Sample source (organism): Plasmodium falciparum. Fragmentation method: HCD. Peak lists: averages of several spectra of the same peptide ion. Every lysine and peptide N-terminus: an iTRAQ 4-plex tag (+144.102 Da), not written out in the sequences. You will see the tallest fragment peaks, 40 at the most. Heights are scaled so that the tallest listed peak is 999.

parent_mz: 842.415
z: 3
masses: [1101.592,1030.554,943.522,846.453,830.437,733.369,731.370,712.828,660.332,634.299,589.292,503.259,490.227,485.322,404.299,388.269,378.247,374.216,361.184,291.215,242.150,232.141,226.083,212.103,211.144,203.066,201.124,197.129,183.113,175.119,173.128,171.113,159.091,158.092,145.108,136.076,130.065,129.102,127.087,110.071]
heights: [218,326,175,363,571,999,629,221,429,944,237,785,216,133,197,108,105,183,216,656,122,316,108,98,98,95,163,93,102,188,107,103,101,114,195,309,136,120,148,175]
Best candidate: SAAEMVLSDDNFASIVAAVEEGR (prob. 99%)
PTMs: only the fixed ones
Calculated mass: 2524.2237 Da
Matched intensity: 74%
Backbone bonds with an ion: 16 of 22
Order not shown by the fragments: S8-F12, E21-G22
Peak assignments: {"145.108": "cleaved tag", "158.092": "y1-NH3", "171.113": "internal-VA", "173.128": "internal-LS-CO", "175.119": "y1", "183.113": "internal-LS-H2O", "201.124": "internal-LS", "203.066": "internal-SD", "232.141": "b1", "242.150": "internal-VAA", "361.184": "y3", "374.216": "b3", "490.227": "y4", "503.259": "b4", "589.292": "y5", "634.299": "b5", "660.332": "y6", "731.370": "y7", "733.369": "b6", "830.437": "y8", "846.453": "b7", "943.522": "y9", "1030.554": "y10", "1101.592": "y11"}